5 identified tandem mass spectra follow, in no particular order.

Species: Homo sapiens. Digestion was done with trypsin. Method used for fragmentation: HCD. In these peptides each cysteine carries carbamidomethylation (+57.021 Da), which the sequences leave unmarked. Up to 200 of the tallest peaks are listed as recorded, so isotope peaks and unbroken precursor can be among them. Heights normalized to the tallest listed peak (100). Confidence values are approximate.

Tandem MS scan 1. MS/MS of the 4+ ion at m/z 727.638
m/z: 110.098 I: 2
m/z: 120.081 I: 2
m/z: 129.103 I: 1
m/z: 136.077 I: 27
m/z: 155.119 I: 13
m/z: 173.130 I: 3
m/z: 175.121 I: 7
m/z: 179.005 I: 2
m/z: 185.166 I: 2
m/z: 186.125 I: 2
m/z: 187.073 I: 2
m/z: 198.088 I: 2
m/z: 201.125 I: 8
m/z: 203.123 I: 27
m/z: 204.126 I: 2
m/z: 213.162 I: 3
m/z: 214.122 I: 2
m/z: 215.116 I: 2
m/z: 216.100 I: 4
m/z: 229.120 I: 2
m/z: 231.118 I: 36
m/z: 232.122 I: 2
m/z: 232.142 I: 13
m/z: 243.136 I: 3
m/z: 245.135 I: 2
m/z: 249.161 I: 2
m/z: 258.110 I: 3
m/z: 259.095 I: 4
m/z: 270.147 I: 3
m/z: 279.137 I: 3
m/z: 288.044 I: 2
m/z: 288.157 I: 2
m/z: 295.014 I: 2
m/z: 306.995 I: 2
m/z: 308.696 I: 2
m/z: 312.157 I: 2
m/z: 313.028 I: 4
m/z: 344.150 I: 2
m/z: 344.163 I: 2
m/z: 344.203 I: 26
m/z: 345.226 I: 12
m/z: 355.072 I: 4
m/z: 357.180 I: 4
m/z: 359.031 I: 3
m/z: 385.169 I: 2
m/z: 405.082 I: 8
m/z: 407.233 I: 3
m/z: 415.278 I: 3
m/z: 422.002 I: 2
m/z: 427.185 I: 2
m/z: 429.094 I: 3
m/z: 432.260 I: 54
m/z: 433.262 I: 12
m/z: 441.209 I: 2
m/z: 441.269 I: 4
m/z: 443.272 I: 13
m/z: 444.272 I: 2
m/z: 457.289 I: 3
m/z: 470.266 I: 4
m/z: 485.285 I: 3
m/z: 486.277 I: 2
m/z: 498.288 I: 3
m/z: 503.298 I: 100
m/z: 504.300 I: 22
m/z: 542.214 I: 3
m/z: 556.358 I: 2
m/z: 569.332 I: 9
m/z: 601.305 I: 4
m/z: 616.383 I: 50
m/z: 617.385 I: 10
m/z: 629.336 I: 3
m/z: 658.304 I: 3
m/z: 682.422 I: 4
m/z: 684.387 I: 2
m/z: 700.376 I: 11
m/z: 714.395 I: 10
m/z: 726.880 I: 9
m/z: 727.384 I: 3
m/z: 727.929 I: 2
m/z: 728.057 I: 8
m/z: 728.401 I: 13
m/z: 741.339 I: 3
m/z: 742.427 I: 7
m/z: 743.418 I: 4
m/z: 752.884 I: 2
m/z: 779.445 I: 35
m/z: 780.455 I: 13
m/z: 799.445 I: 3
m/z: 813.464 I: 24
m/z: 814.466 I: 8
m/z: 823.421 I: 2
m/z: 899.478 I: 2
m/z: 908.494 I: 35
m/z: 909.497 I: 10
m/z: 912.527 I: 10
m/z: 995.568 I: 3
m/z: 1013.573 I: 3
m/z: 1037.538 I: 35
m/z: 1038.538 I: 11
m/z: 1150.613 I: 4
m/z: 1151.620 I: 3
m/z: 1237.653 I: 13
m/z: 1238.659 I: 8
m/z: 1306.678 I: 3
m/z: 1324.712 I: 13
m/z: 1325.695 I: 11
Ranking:
1) VMLVIDAAVTNVEDLSSLEEYLASLGR (high, 99%)
Elemental formula: C127H211N31O44S
Theoretical neutral mass: 2906.4947 Da
Explained peaks:
136.077 Imm-Y
173.130 int. VT-CO
175.121 y1
185.166 int. LV-CO
186.125 int. NV-CO
187.073 int. DA
198.088 int. TN-H2O
201.125 int. VT
203.123 a2
204.126 a2 iso1
213.162 int. LV
214.122 int. NV
215.116 y2-NH3
216.100 int. TN
229.120 int. ID
231.118 b2
232.122 b2 iso1
232.142 y2
243.136 int. LE
245.135 int. ML
258.110 int. DAA
259.095 int. EE
270.147 int. LSS-H2O
288.157 int. LSS
308.696 y6++
344.150 int. VED
344.203 b3
345.226 y3
357.180 int. DAAV
415.278 a4
432.260 y4
433.262 y4 iso1
443.272 b4
444.272 b4 iso1
457.289 int. MLVI
485.285 y5-H2O
486.277 y5-NH3
503.298 y5
504.300 y5 iso1
556.358 b5
616.383 y6
617.385 y6 iso1
742.427 b7
779.445 y7
780.455 y7 iso1
813.464 b8
814.466 b8 iso1
908.494 y8
909.497 y8 iso1
912.527 b9
995.568 b10-H2O
1013.573 b10
1037.538 y9
1038.538 y9 iso1
1150.613 y10
1151.620 y10 iso1
1237.653 y11
1238.659 y11 iso1
1306.678 y12-H2O

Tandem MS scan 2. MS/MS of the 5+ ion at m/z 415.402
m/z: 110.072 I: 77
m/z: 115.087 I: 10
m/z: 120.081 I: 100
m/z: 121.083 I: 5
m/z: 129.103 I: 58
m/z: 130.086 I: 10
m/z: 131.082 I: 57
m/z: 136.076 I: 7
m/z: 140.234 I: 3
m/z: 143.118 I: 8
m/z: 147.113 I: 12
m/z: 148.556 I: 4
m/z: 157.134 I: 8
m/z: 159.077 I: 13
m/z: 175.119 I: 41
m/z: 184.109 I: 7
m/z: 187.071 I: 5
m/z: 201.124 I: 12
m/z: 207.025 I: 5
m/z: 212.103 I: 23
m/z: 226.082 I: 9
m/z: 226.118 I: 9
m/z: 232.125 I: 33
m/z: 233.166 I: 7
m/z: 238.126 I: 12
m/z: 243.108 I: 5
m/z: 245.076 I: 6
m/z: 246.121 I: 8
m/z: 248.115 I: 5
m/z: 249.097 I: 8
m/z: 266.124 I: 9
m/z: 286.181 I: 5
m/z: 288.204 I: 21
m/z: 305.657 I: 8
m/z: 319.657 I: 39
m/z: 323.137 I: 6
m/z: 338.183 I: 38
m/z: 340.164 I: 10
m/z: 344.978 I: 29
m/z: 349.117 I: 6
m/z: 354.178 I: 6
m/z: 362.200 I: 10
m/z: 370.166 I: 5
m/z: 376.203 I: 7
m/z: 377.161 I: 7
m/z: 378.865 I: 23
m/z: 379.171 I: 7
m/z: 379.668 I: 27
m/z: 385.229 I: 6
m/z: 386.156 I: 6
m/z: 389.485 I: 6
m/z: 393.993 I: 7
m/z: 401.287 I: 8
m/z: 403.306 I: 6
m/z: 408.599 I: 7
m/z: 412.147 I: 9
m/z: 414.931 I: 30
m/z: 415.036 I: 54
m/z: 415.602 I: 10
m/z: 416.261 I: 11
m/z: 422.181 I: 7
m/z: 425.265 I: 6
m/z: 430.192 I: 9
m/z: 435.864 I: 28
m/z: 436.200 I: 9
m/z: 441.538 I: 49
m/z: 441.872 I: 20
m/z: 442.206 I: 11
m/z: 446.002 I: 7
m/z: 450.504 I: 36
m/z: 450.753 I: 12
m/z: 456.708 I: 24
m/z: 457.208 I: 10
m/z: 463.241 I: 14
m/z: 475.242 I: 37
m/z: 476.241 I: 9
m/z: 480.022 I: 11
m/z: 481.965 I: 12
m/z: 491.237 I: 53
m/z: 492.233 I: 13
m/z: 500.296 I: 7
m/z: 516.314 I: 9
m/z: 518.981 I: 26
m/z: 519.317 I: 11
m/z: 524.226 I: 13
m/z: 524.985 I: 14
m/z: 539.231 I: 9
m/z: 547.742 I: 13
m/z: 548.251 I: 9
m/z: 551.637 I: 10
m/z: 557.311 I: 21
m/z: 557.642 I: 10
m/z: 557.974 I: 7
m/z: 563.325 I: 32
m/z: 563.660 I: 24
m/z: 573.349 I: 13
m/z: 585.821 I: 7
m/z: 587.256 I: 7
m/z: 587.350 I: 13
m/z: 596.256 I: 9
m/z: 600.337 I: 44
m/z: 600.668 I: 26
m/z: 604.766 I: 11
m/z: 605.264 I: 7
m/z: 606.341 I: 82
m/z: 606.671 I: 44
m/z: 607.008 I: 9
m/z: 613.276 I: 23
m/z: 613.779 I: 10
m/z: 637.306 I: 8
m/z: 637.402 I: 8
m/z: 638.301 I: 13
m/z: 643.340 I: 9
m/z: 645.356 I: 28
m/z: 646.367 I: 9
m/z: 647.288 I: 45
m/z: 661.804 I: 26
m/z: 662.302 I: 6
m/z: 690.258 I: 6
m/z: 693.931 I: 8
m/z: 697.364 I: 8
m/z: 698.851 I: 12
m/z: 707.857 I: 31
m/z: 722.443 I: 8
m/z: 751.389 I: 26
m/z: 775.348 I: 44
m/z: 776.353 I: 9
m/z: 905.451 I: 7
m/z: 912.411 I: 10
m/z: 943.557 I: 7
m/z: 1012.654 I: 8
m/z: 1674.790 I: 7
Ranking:
1) PQQHFLPNQAHQGDHYR (high, 99%)
Elemental formula: C91H129N31O26
Theoretical neutral mass: 2071.9725 Da
Explained peaks:
110.072 Imm-H
120.081 Imm-F
121.083 Imm-F iso1
136.076 Imm-Y
175.119 y1
184.109 int. PN-CO
212.103 int. PN
226.118 b2
238.126 y3++
243.108 int. NQ
246.121 b4++
266.124 int. QH
319.657 b5++
338.183 y2
340.164 int. PNQ
354.178 b3
376.203 b6++
379.171 y6-H2O++
379.668 y6-NH3++
441.538 y11+++
441.872 y11+++ iso1
442.206 y11+++ iso2
456.708 y7++
457.208 y7++ iso1
463.241 a4
475.242 y3
476.241 y3 iso1
491.237 b4
492.233 y8++
547.742 y9-NH3++
604.766 y10-NH3++
605.264 y10-NH3++ iso1
613.276 y10++
613.779 y10++ iso1
638.301 b5
647.288 y5
661.804 y11++
662.302 y11++ iso1
751.389 b6
775.348 y6
776.353 y6 iso1
912.411 y7

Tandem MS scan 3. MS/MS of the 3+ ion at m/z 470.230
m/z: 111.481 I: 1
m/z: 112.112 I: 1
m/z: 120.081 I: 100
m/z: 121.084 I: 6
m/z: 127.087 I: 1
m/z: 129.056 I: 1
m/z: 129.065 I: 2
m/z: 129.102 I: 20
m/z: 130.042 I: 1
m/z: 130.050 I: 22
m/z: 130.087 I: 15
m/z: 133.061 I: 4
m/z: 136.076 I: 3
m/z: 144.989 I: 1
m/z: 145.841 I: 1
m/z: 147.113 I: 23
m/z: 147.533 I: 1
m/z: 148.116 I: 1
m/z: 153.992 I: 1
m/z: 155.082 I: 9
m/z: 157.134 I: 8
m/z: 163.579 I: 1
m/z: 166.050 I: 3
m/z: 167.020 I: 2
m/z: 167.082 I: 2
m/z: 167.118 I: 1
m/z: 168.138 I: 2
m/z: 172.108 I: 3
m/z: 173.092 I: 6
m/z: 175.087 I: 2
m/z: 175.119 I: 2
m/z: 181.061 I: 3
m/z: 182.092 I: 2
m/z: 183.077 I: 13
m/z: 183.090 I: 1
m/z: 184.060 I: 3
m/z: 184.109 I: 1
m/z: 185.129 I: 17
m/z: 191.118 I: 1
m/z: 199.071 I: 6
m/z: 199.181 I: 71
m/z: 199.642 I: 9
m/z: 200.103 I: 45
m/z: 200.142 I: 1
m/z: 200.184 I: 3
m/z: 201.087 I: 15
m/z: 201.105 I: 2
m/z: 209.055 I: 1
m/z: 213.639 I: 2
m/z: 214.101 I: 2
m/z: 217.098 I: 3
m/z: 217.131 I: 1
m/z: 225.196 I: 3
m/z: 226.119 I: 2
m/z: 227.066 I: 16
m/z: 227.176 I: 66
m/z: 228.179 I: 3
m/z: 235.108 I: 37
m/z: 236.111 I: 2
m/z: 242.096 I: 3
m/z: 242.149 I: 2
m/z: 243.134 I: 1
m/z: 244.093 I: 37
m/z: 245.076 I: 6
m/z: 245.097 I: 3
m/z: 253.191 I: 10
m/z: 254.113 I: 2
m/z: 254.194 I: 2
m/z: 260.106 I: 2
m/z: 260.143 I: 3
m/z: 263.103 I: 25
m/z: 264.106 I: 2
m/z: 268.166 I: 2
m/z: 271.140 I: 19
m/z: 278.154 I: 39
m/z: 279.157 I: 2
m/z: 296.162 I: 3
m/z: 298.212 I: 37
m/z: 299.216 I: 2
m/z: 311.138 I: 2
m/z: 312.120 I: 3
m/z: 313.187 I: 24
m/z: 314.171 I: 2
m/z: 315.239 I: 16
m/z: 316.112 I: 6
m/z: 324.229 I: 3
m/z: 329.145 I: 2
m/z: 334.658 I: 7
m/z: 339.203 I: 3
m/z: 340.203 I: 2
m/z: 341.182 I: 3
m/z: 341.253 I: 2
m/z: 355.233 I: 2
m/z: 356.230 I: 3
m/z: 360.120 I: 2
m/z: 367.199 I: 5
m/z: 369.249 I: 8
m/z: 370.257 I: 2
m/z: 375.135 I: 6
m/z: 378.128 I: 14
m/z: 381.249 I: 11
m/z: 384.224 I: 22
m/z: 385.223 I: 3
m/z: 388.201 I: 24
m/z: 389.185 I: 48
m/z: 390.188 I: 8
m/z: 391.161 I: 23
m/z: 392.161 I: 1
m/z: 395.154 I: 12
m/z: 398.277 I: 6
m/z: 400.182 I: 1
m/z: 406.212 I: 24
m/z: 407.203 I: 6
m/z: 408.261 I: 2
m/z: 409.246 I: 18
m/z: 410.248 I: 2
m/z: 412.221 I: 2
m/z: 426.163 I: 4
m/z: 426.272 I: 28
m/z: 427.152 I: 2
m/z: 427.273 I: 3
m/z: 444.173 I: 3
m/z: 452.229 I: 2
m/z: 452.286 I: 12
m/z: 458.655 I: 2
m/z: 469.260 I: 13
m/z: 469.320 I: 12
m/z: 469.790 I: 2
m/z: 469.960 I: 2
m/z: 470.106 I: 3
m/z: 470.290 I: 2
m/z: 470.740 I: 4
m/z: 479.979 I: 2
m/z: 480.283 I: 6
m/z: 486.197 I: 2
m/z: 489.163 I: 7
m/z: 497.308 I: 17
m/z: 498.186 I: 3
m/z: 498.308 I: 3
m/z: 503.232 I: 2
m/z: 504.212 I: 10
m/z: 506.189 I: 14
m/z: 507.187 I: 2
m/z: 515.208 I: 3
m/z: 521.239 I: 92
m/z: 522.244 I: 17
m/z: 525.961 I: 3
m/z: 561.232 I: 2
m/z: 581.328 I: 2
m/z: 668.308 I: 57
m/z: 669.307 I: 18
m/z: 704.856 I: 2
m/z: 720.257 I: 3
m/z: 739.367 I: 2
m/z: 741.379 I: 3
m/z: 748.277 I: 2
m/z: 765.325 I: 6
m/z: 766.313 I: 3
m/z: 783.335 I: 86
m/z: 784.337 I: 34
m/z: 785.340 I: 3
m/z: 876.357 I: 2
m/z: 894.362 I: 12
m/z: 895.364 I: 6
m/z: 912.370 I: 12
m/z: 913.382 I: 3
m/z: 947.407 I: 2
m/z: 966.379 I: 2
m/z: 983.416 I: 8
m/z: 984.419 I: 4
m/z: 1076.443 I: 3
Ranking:
1) LLAQAEDFDQMK (high, 99%)
Elemental formula: C61H97N15O21S
Theoretical neutral mass: 1407.6704 Da
Explained peaks:
120.081 Imm-F
121.084 Imm-F iso1
129.102 y1-H2O
130.087 y1-NH3
147.113 y1
148.116 y1 iso1
157.134 int. LA-CO
172.108 int. AQ-CO
173.092 int. AE-CO
183.077 int. AE-H2O
185.129 int. LA
199.181 a2
200.103 int. AQ
201.087 int. AE
227.066 int. ED-H2O
227.176 b2
228.179 b2 iso1
235.108 int. DF-CO
236.111 int. DF-CO iso1
244.093 int. DQ
245.076 int. ED
245.097 int. DQ iso1
260.106 int. QM
260.143 y2-H2O
263.103 int. DF
264.106 int. DF iso1
271.140 int. AQA
278.154 y2
279.157 y2 iso1
298.212 b3
299.216 b3 iso1
311.138 int. QAE-H2O
313.187 int. LAQ
316.112 int. AED
329.145 int. QAE
334.658 y5++
375.135 int. DQM
378.128 int. DFD
384.224 int. LAQA
388.201 y3-H2O
389.185 y3-NH3
390.188 y3-NH3 iso1
391.161 int. FDQ
392.161 int. FDQ iso1
398.277 a4
400.182 int. AQAE
406.212 y3
408.261 b4-H2O
409.246 b4-NH3
410.248 b4-NH3 iso1
426.272 b4
427.273 b4 iso1
444.173 int. QAED
480.283 b5-NH3
497.308 b5
498.308 b5 iso1
503.232 y4-H2O
504.212 y4-NH3
506.189 int. DFDQ
521.239 y4
522.244 y4 iso1
668.308 y5
669.307 y5 iso1
741.379 b7
765.325 y6-H2O
766.313 y6-NH3
783.335 y6
784.337 y6 iso1
785.340 y6 iso2
894.362 y7-H2O
895.364 y7-H2O iso1
912.370 y7
983.416 y8
984.419 y8 iso1

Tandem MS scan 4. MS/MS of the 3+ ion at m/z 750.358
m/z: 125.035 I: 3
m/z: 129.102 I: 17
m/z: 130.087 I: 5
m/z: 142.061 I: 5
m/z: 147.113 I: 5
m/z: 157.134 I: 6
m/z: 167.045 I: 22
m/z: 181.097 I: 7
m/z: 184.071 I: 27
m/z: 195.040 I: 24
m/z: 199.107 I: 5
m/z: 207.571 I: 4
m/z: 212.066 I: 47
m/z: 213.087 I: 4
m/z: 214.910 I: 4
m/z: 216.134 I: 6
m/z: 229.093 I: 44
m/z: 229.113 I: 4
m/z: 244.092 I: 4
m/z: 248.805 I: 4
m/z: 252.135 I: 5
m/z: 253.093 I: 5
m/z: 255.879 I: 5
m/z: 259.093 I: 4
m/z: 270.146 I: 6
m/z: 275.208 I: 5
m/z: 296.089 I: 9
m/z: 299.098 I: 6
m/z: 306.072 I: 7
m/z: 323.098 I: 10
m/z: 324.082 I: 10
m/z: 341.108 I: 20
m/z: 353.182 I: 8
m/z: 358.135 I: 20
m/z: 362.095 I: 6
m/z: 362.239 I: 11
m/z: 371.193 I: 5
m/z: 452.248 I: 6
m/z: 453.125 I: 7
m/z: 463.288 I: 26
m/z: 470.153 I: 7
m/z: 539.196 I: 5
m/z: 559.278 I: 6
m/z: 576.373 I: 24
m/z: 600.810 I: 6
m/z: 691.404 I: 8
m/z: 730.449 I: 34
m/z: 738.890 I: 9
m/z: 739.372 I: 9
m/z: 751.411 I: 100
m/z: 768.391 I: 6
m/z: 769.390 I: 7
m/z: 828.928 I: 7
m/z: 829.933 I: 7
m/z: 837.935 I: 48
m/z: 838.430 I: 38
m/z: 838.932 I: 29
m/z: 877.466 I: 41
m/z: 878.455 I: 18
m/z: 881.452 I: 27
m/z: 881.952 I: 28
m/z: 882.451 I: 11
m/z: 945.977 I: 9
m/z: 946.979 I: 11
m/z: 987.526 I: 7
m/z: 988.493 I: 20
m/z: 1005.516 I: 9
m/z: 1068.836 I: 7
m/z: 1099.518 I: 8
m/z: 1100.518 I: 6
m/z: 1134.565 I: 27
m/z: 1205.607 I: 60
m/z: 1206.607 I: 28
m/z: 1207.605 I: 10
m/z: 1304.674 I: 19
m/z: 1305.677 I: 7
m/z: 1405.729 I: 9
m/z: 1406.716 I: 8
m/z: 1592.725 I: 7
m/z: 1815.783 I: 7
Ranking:
1) NNEESPTATVAEQGEDITSKK isolated at M+1 (fairly high, 90%)
Elemental formula: C91H150N26O40
Theoretical neutral mass: 2247.0503 Da
Explained peaks:
129.102 y1-H2O
130.087 y1-NH3
147.113 y1
181.097 int. PT-H2O
199.107 int. PT
212.066 b2-NH3
216.134 int. SK
229.093 b2
244.092 int. NE
252.135 int. PTA-H2O
259.093 int. EE
270.146 int. PTA
275.208 y2
341.108 b3-NH3
358.135 b3
362.239 y3
371.193 int. PTAT
463.288 y4
470.153 b4-NH3
559.278 y10-NH3++
576.373 y5
691.404 y6
738.890 y14++
828.928 y16-H2O++
837.935 y16++
838.430 y16++ iso1
838.932 y16++ iso2
877.466 y8
881.452 y17++
881.952 y17++ iso1
882.451 y17++ iso2
945.977 y18++
987.526 y9-H2O
988.493 y9-NH3
1005.516 y9
1134.565 y10
1205.607 y11
1206.607 y11 iso1
1207.605 y11 iso2
1304.674 y12
1305.677 y12 iso1
1405.729 y13

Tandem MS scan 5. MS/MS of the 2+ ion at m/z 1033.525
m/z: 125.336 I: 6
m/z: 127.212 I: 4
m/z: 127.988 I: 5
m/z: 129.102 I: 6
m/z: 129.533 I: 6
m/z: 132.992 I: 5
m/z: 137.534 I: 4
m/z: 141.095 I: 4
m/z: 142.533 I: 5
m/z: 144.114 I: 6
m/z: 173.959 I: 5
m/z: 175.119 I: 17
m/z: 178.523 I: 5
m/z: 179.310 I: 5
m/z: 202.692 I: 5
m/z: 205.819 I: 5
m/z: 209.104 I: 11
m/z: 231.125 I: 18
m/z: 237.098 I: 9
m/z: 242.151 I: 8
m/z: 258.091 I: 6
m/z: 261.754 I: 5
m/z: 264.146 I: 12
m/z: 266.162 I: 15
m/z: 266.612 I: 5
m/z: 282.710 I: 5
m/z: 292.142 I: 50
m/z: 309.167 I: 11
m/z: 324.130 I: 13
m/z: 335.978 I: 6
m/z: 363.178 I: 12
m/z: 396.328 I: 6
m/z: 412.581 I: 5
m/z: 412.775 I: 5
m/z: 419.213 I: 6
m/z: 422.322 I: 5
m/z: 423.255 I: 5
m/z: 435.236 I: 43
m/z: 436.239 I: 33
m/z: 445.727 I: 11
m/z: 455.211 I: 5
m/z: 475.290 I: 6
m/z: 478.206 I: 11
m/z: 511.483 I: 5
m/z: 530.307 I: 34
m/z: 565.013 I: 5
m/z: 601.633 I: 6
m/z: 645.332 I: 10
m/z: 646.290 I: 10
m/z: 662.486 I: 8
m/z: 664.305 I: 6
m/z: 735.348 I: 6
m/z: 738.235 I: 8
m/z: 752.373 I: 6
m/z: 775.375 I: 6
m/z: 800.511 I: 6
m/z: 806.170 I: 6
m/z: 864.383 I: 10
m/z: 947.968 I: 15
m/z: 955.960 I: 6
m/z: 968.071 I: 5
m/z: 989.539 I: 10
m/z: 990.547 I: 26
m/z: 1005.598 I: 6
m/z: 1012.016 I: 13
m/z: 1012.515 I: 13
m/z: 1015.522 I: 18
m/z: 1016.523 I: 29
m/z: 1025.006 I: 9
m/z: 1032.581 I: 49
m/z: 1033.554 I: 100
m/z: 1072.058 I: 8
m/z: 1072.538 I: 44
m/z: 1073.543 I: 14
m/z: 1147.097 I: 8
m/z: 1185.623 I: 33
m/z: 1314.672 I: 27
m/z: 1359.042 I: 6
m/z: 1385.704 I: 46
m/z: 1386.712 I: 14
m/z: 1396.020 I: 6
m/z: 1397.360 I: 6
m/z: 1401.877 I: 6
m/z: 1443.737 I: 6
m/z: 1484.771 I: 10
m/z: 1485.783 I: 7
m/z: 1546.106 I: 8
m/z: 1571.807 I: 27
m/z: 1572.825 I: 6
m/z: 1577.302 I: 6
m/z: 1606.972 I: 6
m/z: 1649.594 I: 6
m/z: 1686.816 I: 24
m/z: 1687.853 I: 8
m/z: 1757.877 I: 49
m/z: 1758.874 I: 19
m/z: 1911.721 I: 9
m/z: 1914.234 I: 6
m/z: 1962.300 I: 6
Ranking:
1) [Carbamyl]-KHADSVAELGEQIDNLQR (fairly high, 90%)
Elemental formula: C85H140N28O32
Theoretical neutral mass: 2065.0188 Da
Explained peaks:
144.114 a1
175.119 y1
209.104 int. HA
242.151 int. QI
292.142 b2-NH3
309.167 b2
324.130 int. HAD
363.178 b3-NH3
478.206 b4-NH3
530.307 y4
645.332 y5
664.305 b6-NH3
735.348 b7-NH3
752.373 b7
864.383 b8-NH3
947.968 y17++
1015.522 y8
1025.006 p-NH3++
1072.538 y9
1073.543 y9 iso1
1185.623 y10
1314.672 y11
1385.704 y12
1386.712 y12 iso1
1484.771 y13
1485.783 y13 iso1
1571.807 y14
1686.816 y15
1757.877 y16
1758.874 y16 iso1